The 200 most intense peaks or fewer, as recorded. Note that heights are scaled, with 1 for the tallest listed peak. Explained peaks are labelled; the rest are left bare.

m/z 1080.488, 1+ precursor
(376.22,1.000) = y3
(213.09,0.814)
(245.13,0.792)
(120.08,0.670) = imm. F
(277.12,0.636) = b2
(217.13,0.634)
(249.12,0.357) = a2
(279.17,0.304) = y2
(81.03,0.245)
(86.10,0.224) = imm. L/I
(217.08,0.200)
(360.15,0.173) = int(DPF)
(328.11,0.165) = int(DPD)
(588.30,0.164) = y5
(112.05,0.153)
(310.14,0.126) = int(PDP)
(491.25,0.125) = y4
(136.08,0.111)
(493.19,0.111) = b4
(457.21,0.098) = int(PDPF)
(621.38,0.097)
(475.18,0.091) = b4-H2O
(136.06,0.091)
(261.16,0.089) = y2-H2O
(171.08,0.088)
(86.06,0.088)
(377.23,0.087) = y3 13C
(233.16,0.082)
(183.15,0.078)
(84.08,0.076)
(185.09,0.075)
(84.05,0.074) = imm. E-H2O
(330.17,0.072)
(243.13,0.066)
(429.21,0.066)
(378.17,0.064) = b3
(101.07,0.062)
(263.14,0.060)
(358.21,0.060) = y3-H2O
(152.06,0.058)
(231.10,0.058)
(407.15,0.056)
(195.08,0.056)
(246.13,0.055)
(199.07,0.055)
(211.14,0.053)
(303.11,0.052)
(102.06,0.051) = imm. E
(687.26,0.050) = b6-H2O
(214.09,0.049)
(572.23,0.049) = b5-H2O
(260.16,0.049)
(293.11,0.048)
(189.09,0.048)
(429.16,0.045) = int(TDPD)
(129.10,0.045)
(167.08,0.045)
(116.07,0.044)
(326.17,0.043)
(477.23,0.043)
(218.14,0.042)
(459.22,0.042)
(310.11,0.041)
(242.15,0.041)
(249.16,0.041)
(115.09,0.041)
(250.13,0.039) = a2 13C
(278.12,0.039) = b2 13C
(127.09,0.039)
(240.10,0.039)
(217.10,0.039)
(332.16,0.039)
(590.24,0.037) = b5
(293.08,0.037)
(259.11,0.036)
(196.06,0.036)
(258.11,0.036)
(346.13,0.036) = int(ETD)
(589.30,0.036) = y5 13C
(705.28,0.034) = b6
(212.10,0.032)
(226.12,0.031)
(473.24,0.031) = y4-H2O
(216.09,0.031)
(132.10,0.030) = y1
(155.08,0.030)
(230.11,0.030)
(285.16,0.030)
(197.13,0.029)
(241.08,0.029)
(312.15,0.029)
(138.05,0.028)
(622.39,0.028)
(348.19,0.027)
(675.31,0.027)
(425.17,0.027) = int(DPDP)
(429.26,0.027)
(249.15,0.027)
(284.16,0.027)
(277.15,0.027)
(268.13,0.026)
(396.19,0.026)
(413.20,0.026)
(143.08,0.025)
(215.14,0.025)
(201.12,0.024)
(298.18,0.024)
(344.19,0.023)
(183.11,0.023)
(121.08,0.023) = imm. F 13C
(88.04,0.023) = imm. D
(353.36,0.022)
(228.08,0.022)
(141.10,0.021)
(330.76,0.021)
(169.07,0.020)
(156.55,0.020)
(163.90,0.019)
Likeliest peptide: FETDPDPFL
Posterior probability: 99%
Modified residues: none
Chemical formula: C51H69N9O17
Monoisotopic mass: 1079.4811 Da
Intensity explained: 45%
Backbone bonds with an ion: 7 of 8
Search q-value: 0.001

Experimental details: The analysed material came from Homo sapiens. Recorded for this sample: material: kidney tumour tissue; clinical group: renal cell carcinoma; extract: HLA class I immunopeptides (W6/32 immunoprecipitation); fraction: 6. These are peptides measured without any protease digest. MS used: Q Exactive HF.